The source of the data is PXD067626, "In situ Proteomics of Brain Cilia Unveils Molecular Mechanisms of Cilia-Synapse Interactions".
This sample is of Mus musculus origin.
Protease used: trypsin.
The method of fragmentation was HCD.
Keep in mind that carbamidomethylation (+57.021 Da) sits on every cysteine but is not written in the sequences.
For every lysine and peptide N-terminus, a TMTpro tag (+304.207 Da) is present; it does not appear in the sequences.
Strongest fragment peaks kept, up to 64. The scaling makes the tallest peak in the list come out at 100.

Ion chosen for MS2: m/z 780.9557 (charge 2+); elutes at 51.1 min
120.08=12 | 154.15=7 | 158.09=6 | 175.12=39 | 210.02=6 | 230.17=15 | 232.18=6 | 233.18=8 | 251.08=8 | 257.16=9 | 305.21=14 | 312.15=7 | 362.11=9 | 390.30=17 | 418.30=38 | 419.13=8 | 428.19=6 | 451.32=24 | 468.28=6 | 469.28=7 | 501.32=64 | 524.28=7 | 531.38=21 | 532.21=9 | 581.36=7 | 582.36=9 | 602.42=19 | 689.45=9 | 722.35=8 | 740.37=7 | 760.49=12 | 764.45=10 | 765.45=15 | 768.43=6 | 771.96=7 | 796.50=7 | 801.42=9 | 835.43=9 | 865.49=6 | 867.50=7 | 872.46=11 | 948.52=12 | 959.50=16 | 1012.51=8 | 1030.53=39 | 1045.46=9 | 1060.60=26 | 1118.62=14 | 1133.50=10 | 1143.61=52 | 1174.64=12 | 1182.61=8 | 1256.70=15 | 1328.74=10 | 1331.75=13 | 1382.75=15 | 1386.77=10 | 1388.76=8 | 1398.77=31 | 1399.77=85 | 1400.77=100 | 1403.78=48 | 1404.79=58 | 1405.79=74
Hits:
- LLASAGQDNIVR (99%)
PTMs: only the fixed ones
Precursor error: +0.8 ppm
Explained intensity: 34%
Cleavages seen: 8 of 11
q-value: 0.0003
Protein match: WD repeat-containing protein 44 (Wdr44, Q6NVE8)
Residues: 527-538
Species: Mus musculus
Neutral mass: 1559.897 Da
Residues the ladder does not order: G6-D8, I10-V11
What each peak is: y1-NH3 (158.09), y1 (175.12), y2-NH3 (257.16), whole tag (305.21), a1 (390.30), b1 (418.30), y4 (501.32), b2 (531.38), b3 (602.42), b4 (689.45), b5 (760.49), y7 (801.42), y8 (872.46), y10-H2O (1012.51), y10 (1030.53), b8 (1060.60), y11 (1143.61), b9 (1174.64)